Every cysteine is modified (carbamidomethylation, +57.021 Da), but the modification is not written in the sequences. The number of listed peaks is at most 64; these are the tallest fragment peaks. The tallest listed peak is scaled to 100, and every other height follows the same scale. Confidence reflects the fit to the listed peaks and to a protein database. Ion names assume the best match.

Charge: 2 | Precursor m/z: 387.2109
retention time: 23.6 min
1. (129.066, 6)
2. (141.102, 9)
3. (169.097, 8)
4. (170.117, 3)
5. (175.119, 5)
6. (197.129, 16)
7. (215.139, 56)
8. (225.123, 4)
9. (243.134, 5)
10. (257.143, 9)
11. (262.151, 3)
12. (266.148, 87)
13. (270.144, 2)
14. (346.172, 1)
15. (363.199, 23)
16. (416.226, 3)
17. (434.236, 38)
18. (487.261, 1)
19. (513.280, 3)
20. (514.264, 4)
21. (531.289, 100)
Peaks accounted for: y1 175.119, y2 262.151, y3 363.199, y4 434.236, y5 531.289, y5++ 266.148, b2 243.134, y3-NH3 346.172, y4-H2O 416.226, y5-H2O 513.280, y5-NH3 514.264, y5-H2O++ 257.143, b2-H2O 225.123, a2 215.139, int PA-CO 141.102, int PA 169.097, int PAT 270.144
Top candidate: EIPATSR
Estimated probability: 99%
Also possible: none
Mods: none; Calculated monoisotopic mass: 772.4079 Da; Precursor mass error: -0.9 ppm; Matched intensity: 93%; Protein: Ataxin-1 (ATXN1, P54253); Residues: 18-24; Order not fixed by the main ion series: E1-I2

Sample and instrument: Sample from Homo sapiens. Digestion was done with trypsin. Precursors were fragmented using HCD.